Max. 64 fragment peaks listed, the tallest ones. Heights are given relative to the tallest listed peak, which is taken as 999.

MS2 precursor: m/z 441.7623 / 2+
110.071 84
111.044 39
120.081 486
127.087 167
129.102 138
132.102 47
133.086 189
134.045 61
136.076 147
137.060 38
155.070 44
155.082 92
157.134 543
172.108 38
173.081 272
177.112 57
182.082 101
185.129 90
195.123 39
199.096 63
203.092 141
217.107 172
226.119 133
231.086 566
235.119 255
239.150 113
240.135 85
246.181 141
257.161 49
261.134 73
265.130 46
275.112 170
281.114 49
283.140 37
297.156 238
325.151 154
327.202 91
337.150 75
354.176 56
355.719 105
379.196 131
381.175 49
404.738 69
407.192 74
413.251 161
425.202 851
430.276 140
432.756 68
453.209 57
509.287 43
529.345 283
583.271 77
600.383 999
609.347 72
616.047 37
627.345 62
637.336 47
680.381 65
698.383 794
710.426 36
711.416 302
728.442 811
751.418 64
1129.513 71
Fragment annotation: 132.102: y1+ +L, 430.276: y4+ +RAA, 529.345: y5+ +V, 600.383: y6+ +A, 728.442: y7+ +Q, 413.251: y8++ +P, 155.082: b2+ +GP, 283.140: b3+ +Q, 354.176: b4+ +A, 609.347: b6+ +VR, 680.381: b7+ +A, 751.418: b8+ +A, 185.129: y2-H2O+, 711.416: y7-NH3+, 404.738: y8-NH3++, 265.130: b3-H2O+, 337.150: b4-NH3+, 127.087: a2+, 432.756: precursor-H2O++, 297.156: internal PQA
Hits:
- GPQAVRAAL (prob. 0.99)
Mods: none
Calculated monoisotopic mass: 881.5083 Da
Precursor mass error: +2.0 ppm
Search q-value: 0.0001
From protein: DNA-directed RNA polymerase I subunit RPA1 (POLR1A, O95602)
Order not shown by the fragments: none

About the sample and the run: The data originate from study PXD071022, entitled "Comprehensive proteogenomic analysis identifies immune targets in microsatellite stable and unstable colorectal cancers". Sample origin: Homo sapiens. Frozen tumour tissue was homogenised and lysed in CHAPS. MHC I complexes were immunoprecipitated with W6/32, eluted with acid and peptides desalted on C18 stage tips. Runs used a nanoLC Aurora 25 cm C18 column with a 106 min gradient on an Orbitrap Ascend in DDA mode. Recorded for this sample: material: primary tumor tissue (colon); clinical group: colorectal adenocarcinoma; extract: HLA class I peptides (W6/32 immunoprecipitation). Take into account that no protease digestion was applied to these peptides. MS instrument: Orbitrap Ascend.